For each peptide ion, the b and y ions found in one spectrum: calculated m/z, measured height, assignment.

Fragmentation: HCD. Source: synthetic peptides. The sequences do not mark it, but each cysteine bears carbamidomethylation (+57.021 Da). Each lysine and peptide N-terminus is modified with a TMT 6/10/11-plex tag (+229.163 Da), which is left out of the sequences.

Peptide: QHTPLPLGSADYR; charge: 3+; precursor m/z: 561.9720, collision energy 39
[175.119,32%] = y1
[248.147,29%] = b2(2+)
[298.671,26%] = b3(2+)
[338.182,100%] = y2
[347.198,8%] = b4(2+)
[358.229,46%] = b1
[403.740,3%] = b5(2+)
[439.722,2%] = y8(2+)
[453.209,2%] = y3
[495.288,36%] = b2
[596.335,24%] = b3
[611.278,3%] = y5
[616.353,2%] = b10(2+)
[668.300,29%] = y6
[693.388,2%] = b4
[781.384,20%] = y7
[806.472,4%] = b5
[878.437,38%] = y8
[991.521,3%] = y9
[1088.573,3%] = y10

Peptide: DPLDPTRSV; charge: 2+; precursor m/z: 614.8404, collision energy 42
[118.086,1%] = y1
[205.118,4%] = y2
[345.197,68%] = b1
[361.219,3%] = y3
[442.250,10%] = b2
[462.267,3%] = y4
[512.785,1%] = b7(2+)
[555.334,11%] = b3
[559.320,100%] = y5
[670.361,63%] = b4
[674.347,2%] = y6
[767.414,1%] = b5
[787.431,2%] = y7
[868.461,2%] = b6
[884.484,21%] = y8

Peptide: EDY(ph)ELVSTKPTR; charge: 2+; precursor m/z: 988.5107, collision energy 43
[175.119,42%] = y1
[359.213,47%] = b1
[373.219,46%] = y3
[474.240,100%] = b2
[565.858,5%] = y8(2+)
[717.269,11%] = b3
[730.477,11%] = y4
[831.525,13%] = y5
[846.312,33%] = b4
[918.557,41%] = y6
[959.396,28%] = b5
[1017.625,14%] = y7
[1058.464,13%] = b6
[1130.709,14%] = y8

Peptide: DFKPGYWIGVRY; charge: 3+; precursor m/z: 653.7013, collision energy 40
[182.081,5%] = y1
[338.182,6%] = y2
[345.197,86%] = b1
[425.265,61%] = b3(2+)
[437.251,3%] = y3
[473.792,6%] = b4(2+)
[492.266,25%] = b2
[494.272,20%] = y4
[502.302,34%] = b5(2+)
[583.834,100%] = b6(2+)
[607.356,19%] = y5
[676.874,77%] = b7(2+)
[733.416,21%] = b8(2+)
[734.419,15%] = y10(2+)
[761.927,47%] = b9(2+)
[793.436,24%] = y6
[807.953,36%] = y11(2+)
[811.461,17%] = b10(2+)
[849.523,7%] = b3
[956.499,5%] = y7
[1003.598,3%] = b5
[1013.520,10%] = y8
[1110.573,79%] = y9
[1166.661,3%] = b6

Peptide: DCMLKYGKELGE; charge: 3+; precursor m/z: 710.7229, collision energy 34
[148.060,7%] = y1
[205.082,7%] = y2
[345.197,100%] = b1
[505.228,31%] = b2
[553.809,49%] = b5(2+)
[635.340,18%] = b6(2+)
[636.268,33%] = b3
[663.851,11%] = b7(2+)
[691.408,24%] = y8(2+)
[747.950,16%] = y9(2+)
[749.352,31%] = b4
[804.466,11%] = y5
[813.470,15%] = y10(2+)
[861.488,36%] = y6
[893.486,27%] = y11(2+)
[1024.551,36%] = y7
[1106.610,7%] = b5

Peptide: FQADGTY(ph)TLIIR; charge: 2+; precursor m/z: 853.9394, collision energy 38
[175.119,100%] = y1
[288.203,25%] = y2
[377.239,71%] = b1
[401.287,12%] = y3
[505.297,38%] = b2
[514.371,4%] = y4
[576.334,16%] = b3
[615.419,4%] = y5
[691.361,89%] = b4
[748.383,8%] = b5
[849.430,15%] = b6
[1016.518,66%] = y8
[1092.460,4%] = b7
[1131.545,9%] = y9
[1193.508,11%] = b8
[1202.582,12%] = y10
[1306.592,8%] = b9
[1330.640,7%] = y11
[1419.676,7%] = b10

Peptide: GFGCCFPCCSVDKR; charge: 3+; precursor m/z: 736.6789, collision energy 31
[175.119,10%] = y1
[266.692,100%] = y2(2+)
[287.192,3%] = b1
[324.206,3%] = y3(2+)
[434.260,6%] = b2
[491.282,3%] = b3
[532.377,13%] = y2
[625.813,16%] = y8(2+)
[651.312,10%] = b4
[699.347,6%] = y9(2+)
[779.362,3%] = y10(2+)
[811.343,19%] = b5
[887.888,6%] = y12(2+)
[958.411,26%] = b6
[961.423,6%] = y13(2+)
[993.535,3%] = y6
[1017.459,16%] = b13(2+)
[1250.618,16%] = y8
[1676.653,19%] = b12

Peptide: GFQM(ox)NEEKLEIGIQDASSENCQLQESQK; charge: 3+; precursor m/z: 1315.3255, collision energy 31
[376.276,47%] = y1
[434.260,7%] = b2
[504.334,20%] = y2
[562.319,13%] = b3
[591.366,60%] = y3
[719.874,13%] = b8(2+)
[720.409,47%] = y4
[776.416,27%] = b9(2+)
[840.937,47%] = b10(2+)
[848.468,53%] = y5
[897.479,47%] = b11(2+)
[925.990,20%] = b12(2+)
[952.440,7%] = b6
[961.552,33%] = y6
[982.532,47%] = b13(2+)
[1046.561,33%] = b14(2+)
[1076.013,7%] = y17(2+)
[1081.482,7%] = b7
[1089.610,20%] = y7
[1104.075,100%] = b15(2+)
[1132.555,7%] = y18(2+)
[1139.593,20%] = b16(2+)
[1183.109,13%] = b17(2+)
[1226.625,7%] = b18(2+)
[1249.641,27%] = y8
[1291.146,13%] = b19(2+)
[1348.168,7%] = b20(2+)
[1363.684,33%] = y9
[1432.247,7%] = y21(2+)
[1492.726,20%] = y10
[1548.755,7%] = b23(2+)
[1579.758,20%] = y11
[1666.790,13%] = y12
[1737.828,27%] = y13
[1852.854,7%] = y14

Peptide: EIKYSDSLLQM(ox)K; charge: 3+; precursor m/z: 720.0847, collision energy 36
[326.189,1%] = y3(2+)
[359.213,18%] = b1
[376.276,26%] = y1
[415.281,10%] = b3(2+)
[472.297,8%] = b2
[496.813,8%] = b4(2+)
[523.311,8%] = y2
[540.329,7%] = b5(2+)
[597.842,100%] = b6(2+)
[641.358,47%] = b7(2+)
[651.370,10%] = y3
[697.900,50%] = b8(2+)
[754.442,34%] = b9(2+)
[764.454,5%] = y4
[818.472,19%] = b10(2+)
[829.555,3%] = b3
[877.538,1%] = y5
[891.989,3%] = b11(2+)
[964.570,7%] = y6
[992.618,3%] = b4
[1166.629,1%] = y8
[1194.677,10%] = b6
[1281.709,7%] = b7
[1394.793,7%] = b8
[1507.877,5%] = b9
[1635.936,1%] = b10
[1782.971,4%] = b11

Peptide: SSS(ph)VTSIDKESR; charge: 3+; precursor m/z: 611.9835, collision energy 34
[175.119,43%] = y1
[262.151,95%] = y2
[317.202,15%] = b1
[374.729,100%] = y4(2+)
[391.194,4%] = y3
[404.234,8%] = b2
[432.243,9%] = y5(2+)
[488.785,7%] = y6(2+)
[532.301,16%] = y7(2+)
[582.825,15%] = y8(2+)
[632.359,22%] = y9(2+)
[722.378,2%] = b9(2+)
[748.451,5%] = y4
[786.900,5%] = b10(2+)
[830.416,2%] = b11(2+)
[863.478,4%] = y5
[1086.492,2%] = b8

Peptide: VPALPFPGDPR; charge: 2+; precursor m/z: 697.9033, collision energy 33
[175.119,3%] = y1
[272.172,100%] = y2
[329.239,21%] = b1
[497.328,2%] = b3
[610.413,8%] = b4
[785.394,1%] = y7
[854.534,1%] = b6
[1066.568,4%] = y10
[1123.635,10%] = b9

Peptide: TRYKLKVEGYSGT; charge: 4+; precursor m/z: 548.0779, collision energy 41
[120.066,100%] = y1
[177.087,29%] = y2
[244.163,7%] = b2(2+)
[264.119,3%] = y3
[331.218,3%] = b1
[487.319,5%] = b2
[526.355,7%] = b7(3+)
[560.866,3%] = b5(2+)
[569.369,66%] = b8(3+)
[588.376,81%] = b9(3+)
[620.365,12%] = y12(3+)
[642.731,67%] = b10(3+)
[671.742,43%] = b11(3+)
[690.749,31%] = b12(3+)
[882.061,9%] = b9(2+)
[930.043,5%] = y12(2+)